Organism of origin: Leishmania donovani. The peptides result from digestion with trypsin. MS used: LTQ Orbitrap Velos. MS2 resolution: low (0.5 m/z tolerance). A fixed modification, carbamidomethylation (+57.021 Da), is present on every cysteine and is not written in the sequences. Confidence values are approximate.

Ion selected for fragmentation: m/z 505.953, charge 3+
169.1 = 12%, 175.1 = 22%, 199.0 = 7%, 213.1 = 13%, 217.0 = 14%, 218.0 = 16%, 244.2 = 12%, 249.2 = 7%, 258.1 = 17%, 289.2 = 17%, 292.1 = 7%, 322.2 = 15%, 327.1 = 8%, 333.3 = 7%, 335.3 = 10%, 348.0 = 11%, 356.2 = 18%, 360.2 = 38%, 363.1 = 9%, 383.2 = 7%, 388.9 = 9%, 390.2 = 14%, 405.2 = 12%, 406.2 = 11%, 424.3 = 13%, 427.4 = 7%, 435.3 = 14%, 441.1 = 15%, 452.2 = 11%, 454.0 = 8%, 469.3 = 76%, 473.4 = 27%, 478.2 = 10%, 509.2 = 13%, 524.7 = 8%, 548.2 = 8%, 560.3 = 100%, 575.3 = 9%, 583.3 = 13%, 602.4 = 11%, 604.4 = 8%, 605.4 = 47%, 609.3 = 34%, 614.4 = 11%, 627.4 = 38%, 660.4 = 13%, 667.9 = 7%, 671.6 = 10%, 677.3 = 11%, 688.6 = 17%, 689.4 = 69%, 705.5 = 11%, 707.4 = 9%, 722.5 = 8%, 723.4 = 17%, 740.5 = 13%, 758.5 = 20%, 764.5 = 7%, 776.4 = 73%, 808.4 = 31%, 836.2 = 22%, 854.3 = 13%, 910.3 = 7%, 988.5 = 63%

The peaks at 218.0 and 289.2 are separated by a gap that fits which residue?
The gap amounts to 71.2; the matching residue is alanine (A) at residue mass 71.0.

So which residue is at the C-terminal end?
Lysine, symbol K.

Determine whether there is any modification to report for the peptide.
None.

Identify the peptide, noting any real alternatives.
INQIGTISESIAAAK [99%]

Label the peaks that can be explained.
y_2 at 218.0 | y_3 at 289.2 | b_3 at 356.2 | y_4 at 360.2 | y_8 2+ at 388.9 | b_8-H2O 2+ at 405.2 | b_4-NH3 at 452.2 | b_4 at 469.3 | y_5 at 473.4 | b_5-NH3 at 509.2 | y_11 2+ at 524.7 | y_6 at 560.3 | b_12-H2O 2+ at 605.4 | b_6-H2O at 609.3 | b_12 2+ at 614.4 | b_6 at 627.4 | y_7 at 689.4 | b_7-H2O at 722.5 | b_7 at 740.5 | y_8 at 776.4

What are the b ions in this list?
b3, b4, b6, b7 and b12.

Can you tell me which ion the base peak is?
m/z: 560.3 | Ion: y_6 | Description: the last 6 residues (SIAAAK), charge 1+

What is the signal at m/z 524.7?
The peak at m/z 524.7 comes from y_11 2+, that is, the last 11 residues (GTISESIAAAK), charge 2+.

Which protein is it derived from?
phosphopyruvate hydratase (CGC20_38330, A0A3S7WT45), residues 344 to 358; it is shared, with other genes numbering 3.